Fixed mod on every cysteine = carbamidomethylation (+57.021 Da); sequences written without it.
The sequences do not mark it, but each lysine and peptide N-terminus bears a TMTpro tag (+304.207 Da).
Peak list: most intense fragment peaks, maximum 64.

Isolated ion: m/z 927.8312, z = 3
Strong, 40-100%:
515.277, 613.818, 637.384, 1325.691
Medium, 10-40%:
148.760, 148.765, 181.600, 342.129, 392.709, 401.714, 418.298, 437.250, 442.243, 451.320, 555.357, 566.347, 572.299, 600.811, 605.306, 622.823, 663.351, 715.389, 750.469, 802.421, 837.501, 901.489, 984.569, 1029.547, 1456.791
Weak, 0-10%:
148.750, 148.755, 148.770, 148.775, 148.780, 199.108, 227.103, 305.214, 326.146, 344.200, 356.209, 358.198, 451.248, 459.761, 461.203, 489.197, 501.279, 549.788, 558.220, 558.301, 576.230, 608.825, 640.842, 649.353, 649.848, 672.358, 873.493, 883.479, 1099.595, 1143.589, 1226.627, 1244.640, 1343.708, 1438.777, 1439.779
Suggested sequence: IHCSVQNTVIPEDFSIADK
Estimated probability: 99%
Modified residues: only the fixed ones; Chemical formula: C110[13C]14H199N27[15N]4O38S; Error: +1.9 ppm; Matched intensity: 80%; Bonds covered: 17 of 18; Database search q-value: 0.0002; Protein match: Dimethyladenosine transferase (Dimt1, Q9D0D4); Order taken from the database: P11-E12
Peak identities: int. PE-CO = 199.108, int. PE = 227.103, cleaved tag = 305.214, int. PED = 342.129, b3²⁺ = 358.198, b4-H2O²⁺ = 392.709, b4²⁺ = 401.714, b1 = 418.298, b5-H2O²⁺ = 442.243, b5²⁺ = 451.248, y1 = 451.320, int. PEDF = 489.197, b6²⁺ = 515.277, b2 = 555.357, y2 = 566.347, b7²⁺ = 572.299, int. PEDFS = 576.230, b8-H2O²⁺ = 613.818, b8²⁺ = 622.823, y3 = 637.384, y9²⁺ = 663.351, b9²⁺ = 672.358, b3 = 715.389, y4 = 750.469, b4 = 802.421, y5 = 837.501, a5 = 873.493, b5-H2O = 883.479, b5 = 901.489, y6 = 984.569, b6 = 1029.547, y7 = 1099.595, b7 = 1143.589, b8-H2O = 1226.627, b8 = 1244.640, y9 = 1325.691, b9 = 1343.708, y10 = 1438.777, y10+i = 1439.779, b10 = 1456.791

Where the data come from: Species: Mus musculus. The sample: multiplex: pooled TMTpro-16plex channels of mixed experimental conditions. Enzyme used for proteolysis: trypsin. Instrument = Orbitrap Eclipse; fragmentation = HCD.